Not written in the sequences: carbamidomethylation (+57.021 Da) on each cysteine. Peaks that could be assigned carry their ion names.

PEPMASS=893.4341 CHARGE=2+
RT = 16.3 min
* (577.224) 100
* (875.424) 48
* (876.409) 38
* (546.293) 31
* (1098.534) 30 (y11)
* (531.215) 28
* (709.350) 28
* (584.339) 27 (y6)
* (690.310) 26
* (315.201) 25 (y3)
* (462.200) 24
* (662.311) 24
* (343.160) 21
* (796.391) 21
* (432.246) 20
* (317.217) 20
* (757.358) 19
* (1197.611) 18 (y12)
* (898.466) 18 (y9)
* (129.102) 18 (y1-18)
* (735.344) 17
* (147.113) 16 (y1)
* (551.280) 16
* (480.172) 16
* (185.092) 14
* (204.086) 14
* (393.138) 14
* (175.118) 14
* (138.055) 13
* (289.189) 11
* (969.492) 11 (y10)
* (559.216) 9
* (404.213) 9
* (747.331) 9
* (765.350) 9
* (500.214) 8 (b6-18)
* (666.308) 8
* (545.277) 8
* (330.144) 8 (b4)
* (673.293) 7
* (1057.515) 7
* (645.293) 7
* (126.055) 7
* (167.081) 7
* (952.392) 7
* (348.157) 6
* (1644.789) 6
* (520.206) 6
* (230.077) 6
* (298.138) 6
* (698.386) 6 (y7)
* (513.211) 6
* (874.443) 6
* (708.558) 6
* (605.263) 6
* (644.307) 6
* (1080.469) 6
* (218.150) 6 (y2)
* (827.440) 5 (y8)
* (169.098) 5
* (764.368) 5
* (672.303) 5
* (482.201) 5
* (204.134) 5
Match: ANSGSTAVEAAENPTAPAK [99%]
Mods: none; Elemental formula: C73H120N22O30; Share of listed intensity explained: 20%; Taxon: Apis mellifera; Precursor neutral mass: 1784.854 Da; Order not shown by the fragments: A1-G4, S5-A7, P14-A16

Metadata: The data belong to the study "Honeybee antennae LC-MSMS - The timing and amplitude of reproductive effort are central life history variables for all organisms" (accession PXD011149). The sample originates from Apis mellifera. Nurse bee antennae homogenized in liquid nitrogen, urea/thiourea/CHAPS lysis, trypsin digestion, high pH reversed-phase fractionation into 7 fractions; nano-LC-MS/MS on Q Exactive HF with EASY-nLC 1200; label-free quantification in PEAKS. The protease used was trypsin.